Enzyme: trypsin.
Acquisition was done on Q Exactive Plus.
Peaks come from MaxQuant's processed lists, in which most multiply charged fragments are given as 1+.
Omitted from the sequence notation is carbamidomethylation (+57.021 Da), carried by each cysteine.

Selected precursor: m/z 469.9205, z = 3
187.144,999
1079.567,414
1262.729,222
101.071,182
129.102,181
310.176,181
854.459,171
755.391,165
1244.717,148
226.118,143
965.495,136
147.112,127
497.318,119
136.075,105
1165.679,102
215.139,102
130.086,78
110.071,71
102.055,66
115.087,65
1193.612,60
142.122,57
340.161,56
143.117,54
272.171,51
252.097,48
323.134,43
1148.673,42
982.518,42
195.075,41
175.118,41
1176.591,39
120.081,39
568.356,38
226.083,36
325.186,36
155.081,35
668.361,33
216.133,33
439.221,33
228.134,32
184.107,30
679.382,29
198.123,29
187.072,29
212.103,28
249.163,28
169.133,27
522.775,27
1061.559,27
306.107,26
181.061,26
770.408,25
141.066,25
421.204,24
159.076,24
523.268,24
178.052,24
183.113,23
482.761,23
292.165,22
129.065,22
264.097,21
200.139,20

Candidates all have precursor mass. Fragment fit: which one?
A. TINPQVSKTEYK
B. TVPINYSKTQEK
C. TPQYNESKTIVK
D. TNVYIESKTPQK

Option A. How many b and y ions does each candidate match? 10 for A, 1 for B, 1 for C and 1 for D.

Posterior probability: 99%
Peak annotations: 147.11 = y1, 310.18 = y2, 439.22 = y3, 668.36 = y5, 755.39 = y6, 854.46 = y7, 982.52 = y8, 1079.57 = y9, 1193.61 = y10, 215.14 = b2, 129.10 = y1-H2O, 130.09 = y1-NH3, 292.17 = y2-H2O, 421.20 = y3-H2O, 965.50 = y8-NH3, 482.76 = y8-H2O++, 1061.56 = y9-H2O, 1176.59 = y10-NH3, 187.14 = a2, 184.11 = NP-CO internal, 198.12 = PQ-CO internal, 200.14 = IN-CO internal, 212.10 = NP internal, 216.13 = SK internal, 226.12 = PQ internal, 228.13 = IN internal, 325.19 = INP internal, 340.16 = NPQ internal, 101.07 = imm. Q, 102.06 = imm. E, 136.08 = imm. Y